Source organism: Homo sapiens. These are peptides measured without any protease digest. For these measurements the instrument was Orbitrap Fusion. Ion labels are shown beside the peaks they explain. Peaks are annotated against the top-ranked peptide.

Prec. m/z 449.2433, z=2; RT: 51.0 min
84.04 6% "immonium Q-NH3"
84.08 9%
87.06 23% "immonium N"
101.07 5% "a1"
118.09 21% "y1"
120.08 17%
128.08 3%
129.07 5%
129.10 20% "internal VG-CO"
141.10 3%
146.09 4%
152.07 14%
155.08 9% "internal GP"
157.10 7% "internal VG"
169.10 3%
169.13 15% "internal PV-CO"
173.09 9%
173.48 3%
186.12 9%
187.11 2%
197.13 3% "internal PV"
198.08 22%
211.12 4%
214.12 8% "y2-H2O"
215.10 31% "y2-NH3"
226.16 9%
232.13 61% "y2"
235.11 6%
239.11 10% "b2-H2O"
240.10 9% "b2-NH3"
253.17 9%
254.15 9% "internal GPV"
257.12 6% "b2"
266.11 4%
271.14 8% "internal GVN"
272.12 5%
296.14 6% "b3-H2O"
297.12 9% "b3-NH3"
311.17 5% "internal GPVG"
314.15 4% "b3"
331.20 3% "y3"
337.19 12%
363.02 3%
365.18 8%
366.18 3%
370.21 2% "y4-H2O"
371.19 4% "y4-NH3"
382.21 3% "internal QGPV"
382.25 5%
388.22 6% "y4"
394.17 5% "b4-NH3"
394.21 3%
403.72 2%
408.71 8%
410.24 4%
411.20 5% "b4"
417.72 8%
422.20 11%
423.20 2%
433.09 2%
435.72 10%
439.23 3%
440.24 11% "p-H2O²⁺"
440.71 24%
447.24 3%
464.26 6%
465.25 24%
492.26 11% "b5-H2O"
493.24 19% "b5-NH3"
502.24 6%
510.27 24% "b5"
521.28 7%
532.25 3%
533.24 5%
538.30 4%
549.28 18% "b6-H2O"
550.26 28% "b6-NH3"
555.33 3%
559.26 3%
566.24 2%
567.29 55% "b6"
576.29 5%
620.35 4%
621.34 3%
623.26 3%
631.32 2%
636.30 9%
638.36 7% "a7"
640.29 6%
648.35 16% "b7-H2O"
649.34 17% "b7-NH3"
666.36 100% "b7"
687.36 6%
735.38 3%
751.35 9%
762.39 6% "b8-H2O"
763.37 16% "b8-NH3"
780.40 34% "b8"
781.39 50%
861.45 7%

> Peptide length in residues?
9 residues long.

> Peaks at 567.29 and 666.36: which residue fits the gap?
The separation is 99.07, consistent with valine (V) at residue mass 99.07.

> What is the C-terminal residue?
V = valine.

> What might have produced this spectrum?
QQGPVGVNV
Match confidence: 99%

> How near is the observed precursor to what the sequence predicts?
The calculated m/z equals 449.2431; accordingly, the error equals +0.5 ppm.